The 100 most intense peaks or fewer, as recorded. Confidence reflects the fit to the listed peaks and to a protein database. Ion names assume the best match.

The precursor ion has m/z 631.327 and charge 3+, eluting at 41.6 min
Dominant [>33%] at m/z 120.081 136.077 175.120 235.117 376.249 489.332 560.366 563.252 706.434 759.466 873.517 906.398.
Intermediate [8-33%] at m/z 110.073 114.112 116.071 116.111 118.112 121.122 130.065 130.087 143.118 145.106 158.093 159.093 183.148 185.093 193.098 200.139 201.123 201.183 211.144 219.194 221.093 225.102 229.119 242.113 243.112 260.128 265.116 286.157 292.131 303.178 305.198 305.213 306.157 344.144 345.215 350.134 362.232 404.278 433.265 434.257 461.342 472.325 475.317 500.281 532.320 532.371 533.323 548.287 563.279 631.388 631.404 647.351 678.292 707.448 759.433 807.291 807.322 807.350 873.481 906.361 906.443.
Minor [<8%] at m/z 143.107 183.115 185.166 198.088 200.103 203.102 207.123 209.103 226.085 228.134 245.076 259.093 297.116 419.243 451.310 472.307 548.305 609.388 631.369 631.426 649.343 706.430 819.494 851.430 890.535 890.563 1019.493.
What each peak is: 175.120 -> y1 +R, 303.178 -> y2 +Q, 563.252 -> y4 +ME, 678.292 -> y5 +D, 807.322 -> y6 +E, 906.398 -> y7 +V, 1019.493 -> y8 +I, 376.249 -> b1 +(itraq8)-A, 489.332 -> b2 +L, 560.366 -> b3 +A, 759.466 -> b5 +AQ, 873.517 -> b6 +N, 158.093 -> y1-NH3, 461.342 -> a2, 532.371 -> a3, 344.144 -> internal VED, 305.213 -> intact tag, 114.112 -> reporter ion, 116.111 -> reporter ion, 118.112 -> reporter ion, 121.122 -> reporter ion
Candidate: (itraq8)-ALAAQNIVEDMEQR (99%)
Organism: Felis catus; Precursor neutral mass: 1890.959 Da; Residues the ladder does not order: A4-Q5, M11-E12

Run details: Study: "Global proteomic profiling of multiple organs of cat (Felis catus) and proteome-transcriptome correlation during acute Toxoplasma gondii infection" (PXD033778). Sample origin: Felis catus. Sample conditions: time: 7 days post-infection. Digestion of the proteins employed trypsin. Spectra from TripleTOF 5600.